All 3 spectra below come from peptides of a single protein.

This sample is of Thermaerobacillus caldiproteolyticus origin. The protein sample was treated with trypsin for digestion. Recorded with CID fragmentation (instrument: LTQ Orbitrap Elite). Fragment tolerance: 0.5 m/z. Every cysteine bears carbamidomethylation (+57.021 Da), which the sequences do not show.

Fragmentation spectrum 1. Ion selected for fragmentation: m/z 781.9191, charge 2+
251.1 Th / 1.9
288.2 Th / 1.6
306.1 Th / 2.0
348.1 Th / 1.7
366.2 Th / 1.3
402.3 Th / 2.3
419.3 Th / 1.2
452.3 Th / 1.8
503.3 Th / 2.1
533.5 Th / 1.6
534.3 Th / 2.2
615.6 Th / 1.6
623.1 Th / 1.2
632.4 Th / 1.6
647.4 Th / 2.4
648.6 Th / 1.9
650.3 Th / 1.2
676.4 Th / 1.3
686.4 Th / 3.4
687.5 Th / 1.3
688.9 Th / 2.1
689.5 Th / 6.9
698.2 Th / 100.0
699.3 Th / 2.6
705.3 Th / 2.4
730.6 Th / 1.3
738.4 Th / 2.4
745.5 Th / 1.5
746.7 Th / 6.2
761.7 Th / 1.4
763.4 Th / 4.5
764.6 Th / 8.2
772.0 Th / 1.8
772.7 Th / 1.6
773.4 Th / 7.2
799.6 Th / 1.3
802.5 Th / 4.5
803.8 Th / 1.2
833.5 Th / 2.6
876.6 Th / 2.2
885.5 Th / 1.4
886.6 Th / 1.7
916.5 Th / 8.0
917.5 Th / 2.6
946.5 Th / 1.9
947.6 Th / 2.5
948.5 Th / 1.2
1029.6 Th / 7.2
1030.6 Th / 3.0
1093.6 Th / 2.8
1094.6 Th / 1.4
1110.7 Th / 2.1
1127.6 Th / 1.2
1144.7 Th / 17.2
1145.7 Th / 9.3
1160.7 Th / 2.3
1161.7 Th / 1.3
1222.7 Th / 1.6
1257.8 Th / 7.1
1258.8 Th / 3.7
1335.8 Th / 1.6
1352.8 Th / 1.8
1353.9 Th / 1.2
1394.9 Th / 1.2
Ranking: {"APHIDINGLEQLSR": 0.99}
Peak annotations: 698.2 is y12^2, 1144.7 is y10, 1145.7 is y10 iso1, 916.5 is y8, 1029.6 is y9, 1257.8 is y11, 746.7 is y13^2, 802.5 is y7, 1258.8 is y11 iso1, 1030.6 is y9 iso1, 917.5 is y8 iso1, 647.4 is b6, 1160.7 is a11, 534.3 is b5, 503.3 is y4, 306.1 is b3, 632.4 is y5, 745.5 is y6

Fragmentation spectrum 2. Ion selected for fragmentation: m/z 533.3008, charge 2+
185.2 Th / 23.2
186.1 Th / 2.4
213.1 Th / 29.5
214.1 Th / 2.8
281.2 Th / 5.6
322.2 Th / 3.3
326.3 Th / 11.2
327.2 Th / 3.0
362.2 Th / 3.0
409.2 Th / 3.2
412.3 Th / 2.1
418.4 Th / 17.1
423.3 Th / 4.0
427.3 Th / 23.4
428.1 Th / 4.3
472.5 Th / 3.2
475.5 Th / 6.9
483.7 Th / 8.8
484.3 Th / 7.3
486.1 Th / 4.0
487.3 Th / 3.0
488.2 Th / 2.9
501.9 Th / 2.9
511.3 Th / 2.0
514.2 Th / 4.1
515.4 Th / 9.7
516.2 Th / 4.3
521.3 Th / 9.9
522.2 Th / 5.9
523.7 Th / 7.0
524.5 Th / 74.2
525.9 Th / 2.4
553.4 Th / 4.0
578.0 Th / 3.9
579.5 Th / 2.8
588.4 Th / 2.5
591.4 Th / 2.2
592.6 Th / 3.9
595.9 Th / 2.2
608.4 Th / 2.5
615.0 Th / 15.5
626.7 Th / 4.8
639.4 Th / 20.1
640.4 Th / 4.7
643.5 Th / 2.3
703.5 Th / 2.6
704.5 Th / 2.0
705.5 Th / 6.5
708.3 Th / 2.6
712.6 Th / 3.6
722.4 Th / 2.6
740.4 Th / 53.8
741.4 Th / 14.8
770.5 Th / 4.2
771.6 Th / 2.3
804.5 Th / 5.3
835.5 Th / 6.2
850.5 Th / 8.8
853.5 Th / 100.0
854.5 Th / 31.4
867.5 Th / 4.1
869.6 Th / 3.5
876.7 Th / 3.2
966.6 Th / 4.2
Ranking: {"VLLTDTTFR": 0.99}
Peak annotations: 853.5 is y7, 524.5 is p-18^2, 740.4 is y6, 854.5 is y7 iso1, 213.1 is b2, 427.3 is b4, 185.2 is a2, 639.4 is y5, 418.4 is y7-18^2, 741.4 is y6 iso1, 326.3 is b3, 483.7 is y8^2, 835.5 is y7-18, 640.4 is y5 iso1, 966.6 is y8, 423.3 is y3, 322.2 is y2, 409.2 is b4-18, 722.4 is y6-18, 643.5 is b6

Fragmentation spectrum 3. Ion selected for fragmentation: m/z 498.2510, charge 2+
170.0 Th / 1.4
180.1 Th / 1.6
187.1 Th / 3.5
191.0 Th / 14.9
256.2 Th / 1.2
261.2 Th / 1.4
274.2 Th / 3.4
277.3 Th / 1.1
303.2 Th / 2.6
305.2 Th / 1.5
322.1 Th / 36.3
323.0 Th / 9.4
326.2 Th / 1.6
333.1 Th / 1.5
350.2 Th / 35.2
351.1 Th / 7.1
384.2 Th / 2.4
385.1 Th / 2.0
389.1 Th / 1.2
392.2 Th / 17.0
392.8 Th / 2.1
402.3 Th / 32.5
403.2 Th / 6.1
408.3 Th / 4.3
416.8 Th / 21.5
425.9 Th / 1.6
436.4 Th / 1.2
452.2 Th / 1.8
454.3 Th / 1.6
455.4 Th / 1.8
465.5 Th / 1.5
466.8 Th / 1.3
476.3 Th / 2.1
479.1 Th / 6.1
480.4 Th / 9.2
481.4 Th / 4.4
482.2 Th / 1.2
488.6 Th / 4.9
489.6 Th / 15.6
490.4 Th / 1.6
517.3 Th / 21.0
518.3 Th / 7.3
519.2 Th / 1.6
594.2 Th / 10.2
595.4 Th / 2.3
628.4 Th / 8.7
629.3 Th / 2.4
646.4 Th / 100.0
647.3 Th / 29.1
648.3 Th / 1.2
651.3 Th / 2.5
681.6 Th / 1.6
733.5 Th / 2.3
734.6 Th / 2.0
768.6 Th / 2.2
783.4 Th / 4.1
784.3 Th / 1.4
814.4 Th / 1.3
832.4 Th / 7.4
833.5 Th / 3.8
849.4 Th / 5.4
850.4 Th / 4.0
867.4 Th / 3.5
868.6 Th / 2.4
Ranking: {"YWEDVRK": 0.99}
Peak annotations: 646.4 is y5, 322.1 is a2, 350.2 is b2, 402.3 is y3, 647.3 is y5 iso1, 416.8 is y6^2, 517.3 is y4, 594.2 is b4, 628.4 is y5-18, 518.3 is y4 iso1, 351.1 is b2 iso1, 403.2 is y3 iso1, 479.1 is b3, 849.4 is b6, 303.2 is y2, 384.2 is y3-18

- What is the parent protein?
  Pyruvate carboxylase (HNR31_000896, A0A7V9Z4Z8).

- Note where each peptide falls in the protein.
  VLLTDTTFR (534-542), APHIDINGLEQLSR (793-806), YWEDVRK (807-813).

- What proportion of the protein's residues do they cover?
  Of 1147 residues, they cover 30 (3%).